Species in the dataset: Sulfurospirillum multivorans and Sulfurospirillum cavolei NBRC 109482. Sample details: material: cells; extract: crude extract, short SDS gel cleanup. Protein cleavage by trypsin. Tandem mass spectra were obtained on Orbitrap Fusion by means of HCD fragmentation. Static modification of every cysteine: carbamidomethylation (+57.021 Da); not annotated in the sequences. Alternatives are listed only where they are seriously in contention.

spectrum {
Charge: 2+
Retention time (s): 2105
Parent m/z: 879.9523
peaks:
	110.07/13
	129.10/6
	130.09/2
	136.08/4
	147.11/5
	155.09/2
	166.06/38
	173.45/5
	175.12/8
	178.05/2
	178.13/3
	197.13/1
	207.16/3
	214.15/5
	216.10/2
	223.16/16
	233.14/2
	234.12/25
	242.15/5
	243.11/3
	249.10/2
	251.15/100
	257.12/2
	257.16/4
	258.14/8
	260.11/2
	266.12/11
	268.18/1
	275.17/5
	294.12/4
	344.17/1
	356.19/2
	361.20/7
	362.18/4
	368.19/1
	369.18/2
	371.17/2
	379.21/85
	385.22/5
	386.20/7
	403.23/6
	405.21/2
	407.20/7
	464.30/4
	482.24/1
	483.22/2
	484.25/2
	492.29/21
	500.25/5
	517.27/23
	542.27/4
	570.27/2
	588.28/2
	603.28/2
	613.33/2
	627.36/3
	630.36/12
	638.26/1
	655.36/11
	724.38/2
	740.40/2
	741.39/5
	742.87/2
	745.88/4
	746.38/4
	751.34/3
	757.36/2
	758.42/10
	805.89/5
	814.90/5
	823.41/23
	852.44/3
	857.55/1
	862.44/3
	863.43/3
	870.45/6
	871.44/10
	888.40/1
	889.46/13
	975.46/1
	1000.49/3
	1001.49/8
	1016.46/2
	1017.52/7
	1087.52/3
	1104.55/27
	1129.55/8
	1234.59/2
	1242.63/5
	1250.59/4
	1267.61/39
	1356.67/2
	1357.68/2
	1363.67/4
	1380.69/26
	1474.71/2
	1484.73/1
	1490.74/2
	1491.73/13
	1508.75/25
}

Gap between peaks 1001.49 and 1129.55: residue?
Observed difference: 128.06. Matching residue: glutamine (Q). Residue mass: 128.06.

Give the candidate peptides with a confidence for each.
{"IHQIYSQMQLNQQK": "99%"}

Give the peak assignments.
251.15 [b2]; 379.21 [b3]; 1267.61 [y10]; 1104.55 [y9]; 1380.69 [y11]; 1508.75 [y12]; 823.41 [y13^2]; 517.27 [y4]; 492.29 [b4]; 223.16 [a2]; 1491.73 [y12-NH3]; 889.46 [y7]; 110.07 [imm. H]; 630.36 [y5]; 266.12 [internal-HQ]; 655.36 [b5]; 758.42 [y6]; 871.44 [parent-NH3^2]; 1129.55 [b9]; 1001.49 [b8]; 258.14 [y2-NH3]; 386.20 [y3-NH3]; 1017.52 [y8]; 361.20 [b3-H2O]; 129.10 [y1-H2O]; 403.23 [y3]; 870.45 [b7]; 385.22 [y3-H2O]; 500.25 [y4-NH3]; 275.17 [y2]; 1242.63 [b10]; 741.39 [y6-NH3]; 214.15 [internal-QI-CO]; 147.11 [y1]; 242.15 [internal-QI]; 814.90 [y13-NH3^2]; 362.18 [b3-NH3]; 1250.59 [y10-NH3]; 542.27 [internal-HQIY]; 746.38 [y12-H2O^2 isotope]; 464.30 [a4]; 257.16 [y2-H2O]; 745.88 [y12-H2O^2]; 136.08 [imm. Y]; 1363.67 [y11-NH3]; 627.36 [a5]; 1000.49 [y8-NH3]; 852.44 [b7-H2O]; 1087.52 [y9-NH3]; 243.11 [internal-NQ]; 1357.68 [b11 isotope]; 1490.74 [y12-H2O]; 1356.67 [b11]; 130.09 [y1-NH3]; 405.21 [internal-QIY]; 484.25 [internal-QLNQ]; 356.19 [internal-QLN]; 233.14 [b2-H2O]; 613.33 [y5-NH3]; 257.12 [internal-QQ]; 724.38 [b6-H2O]; 371.17 [internal-NQQ]; 260.11 [internal-QM]; 216.10 [internal-SQ]; 742.87 [b12^2]; 1484.73 [b12]

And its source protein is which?
Type IV pili twitching motility protein PilT (CFH80_06105, A0A2D3W728, Sulfurospirillum cavolei), residues 101 to 114 (not unique: other genes encoding it, 1).

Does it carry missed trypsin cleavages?
No missed cleavages.

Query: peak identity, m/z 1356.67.
m/z 1356.67 is due to b11, that is, the first 11 residues (IHQIYSQMQLN), charge 1+.

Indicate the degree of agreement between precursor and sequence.
Calculated m/z: 879.9514; error: +1.0 ppm.